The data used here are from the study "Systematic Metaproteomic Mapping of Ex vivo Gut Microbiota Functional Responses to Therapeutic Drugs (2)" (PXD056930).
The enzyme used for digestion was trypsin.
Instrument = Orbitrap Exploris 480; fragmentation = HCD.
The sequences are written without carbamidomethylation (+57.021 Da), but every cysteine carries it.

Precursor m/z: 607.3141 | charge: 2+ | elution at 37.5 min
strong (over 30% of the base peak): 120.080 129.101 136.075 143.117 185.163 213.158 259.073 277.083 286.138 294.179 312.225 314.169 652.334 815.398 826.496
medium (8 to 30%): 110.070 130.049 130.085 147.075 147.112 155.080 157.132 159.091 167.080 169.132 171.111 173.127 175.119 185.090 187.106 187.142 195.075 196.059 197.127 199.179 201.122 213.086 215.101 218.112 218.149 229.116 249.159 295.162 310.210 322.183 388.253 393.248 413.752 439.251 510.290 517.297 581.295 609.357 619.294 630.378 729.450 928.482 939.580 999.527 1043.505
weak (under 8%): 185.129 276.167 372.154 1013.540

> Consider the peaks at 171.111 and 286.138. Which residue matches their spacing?
Observed difference: 115.027. Matching residue: aspartate (D). Residue mass: 115.027.

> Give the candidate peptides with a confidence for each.
GLDLYAGTFTR (99%)

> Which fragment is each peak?
  120.080 Imm-F
  136.075 Imm-Y
  143.117 a2
  171.111 b2
  175.119 y1
  276.167 y2
  286.138 b3
  581.295 y5
  652.334 y6
  815.398 y7
  928.482 y8
  1043.505 y9

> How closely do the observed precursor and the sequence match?
The calculated m/z equals 607.3142; accordingly, the error equals -0.2 ppm.

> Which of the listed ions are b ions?
b2 and b3.